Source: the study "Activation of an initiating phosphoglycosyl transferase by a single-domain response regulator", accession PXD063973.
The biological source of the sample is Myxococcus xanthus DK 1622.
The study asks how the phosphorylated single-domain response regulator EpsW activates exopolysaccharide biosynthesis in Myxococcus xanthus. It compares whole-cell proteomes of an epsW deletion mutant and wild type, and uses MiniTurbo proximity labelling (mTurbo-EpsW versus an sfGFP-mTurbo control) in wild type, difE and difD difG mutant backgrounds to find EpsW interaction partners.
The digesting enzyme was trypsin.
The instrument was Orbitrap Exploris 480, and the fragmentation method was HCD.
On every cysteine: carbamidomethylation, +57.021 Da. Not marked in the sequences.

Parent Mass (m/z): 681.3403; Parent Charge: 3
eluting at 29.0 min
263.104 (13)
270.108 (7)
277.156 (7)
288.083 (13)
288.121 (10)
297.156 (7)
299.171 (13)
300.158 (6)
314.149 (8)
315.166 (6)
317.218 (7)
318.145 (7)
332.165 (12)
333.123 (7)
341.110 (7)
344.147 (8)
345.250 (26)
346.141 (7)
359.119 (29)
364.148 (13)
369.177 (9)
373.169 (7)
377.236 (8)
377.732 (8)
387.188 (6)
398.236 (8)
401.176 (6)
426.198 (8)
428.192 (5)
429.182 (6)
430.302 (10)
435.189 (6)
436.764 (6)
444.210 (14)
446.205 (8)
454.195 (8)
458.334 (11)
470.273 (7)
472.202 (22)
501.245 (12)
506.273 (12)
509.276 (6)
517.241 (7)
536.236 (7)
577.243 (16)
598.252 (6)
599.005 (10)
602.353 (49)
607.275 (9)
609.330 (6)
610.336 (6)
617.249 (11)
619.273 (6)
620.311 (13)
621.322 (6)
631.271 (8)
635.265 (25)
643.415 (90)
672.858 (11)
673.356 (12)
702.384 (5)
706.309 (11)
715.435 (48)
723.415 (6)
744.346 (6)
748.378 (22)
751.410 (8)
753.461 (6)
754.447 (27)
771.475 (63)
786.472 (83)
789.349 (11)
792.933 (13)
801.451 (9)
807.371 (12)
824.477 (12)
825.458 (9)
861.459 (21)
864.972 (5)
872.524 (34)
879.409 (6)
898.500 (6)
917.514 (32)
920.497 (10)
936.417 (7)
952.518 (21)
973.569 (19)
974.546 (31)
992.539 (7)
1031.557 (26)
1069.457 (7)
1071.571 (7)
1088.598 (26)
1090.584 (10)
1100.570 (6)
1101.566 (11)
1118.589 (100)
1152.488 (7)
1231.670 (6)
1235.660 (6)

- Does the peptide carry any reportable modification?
  Yes - deamidation on N3.

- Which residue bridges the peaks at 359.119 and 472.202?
  Delta = 113.083; match: leucine or isoleucine (L/I) (residue mass 113.084).

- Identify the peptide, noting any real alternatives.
  AGN(deam)DLYATFDTTQGQIVVK
Confidence: 0.95

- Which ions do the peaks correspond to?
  [(345.250, "y(3) +VVK"), (458.334, "y(4) +I"), (643.415, "y(6) +GQ"), (771.475, "y(7) +Q"), (872.524, "y(8) +T"), (436.764, "y(8) 2+"), (973.569, "y(9) +T"), (1088.598, "y(10) +D"), (1235.660, "y(11) +F"), (359.119, "b(4)"), (472.202, "b(5) +L"), (635.265, "b(6) +Y"), (706.309, "b(7) +A"), (1069.457, "b(10) +TFD"), (754.447, "y(7)-NH3"), (377.732, "y(7)-NH3 2+"), (1071.571, "y(10)-NH3"), (609.330, "y(11)-H2O 2+"), (341.110, "b(4)-H2O"), (454.195, "b(5)-H2O"), (617.249, "b(6)-H2O"), (789.349, "b(8)-H2O"), (936.417, "b(9)-H2O"), (1152.488, "b(11)-H2O"), (444.210, "a(5)"), (607.275, "a(6)"), (288.083, "internal-GN(deam)D"), (299.171, "internal-GQI"), (314.149, "internal-QGQ"), (344.147, "internal-N(deam)DL"), (435.189, "internal-ATFD")]

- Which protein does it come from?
  Peptidyl-prolyl cis-trans isomerase (MXAN_3764, Q1D5X7), residues 24 to 42.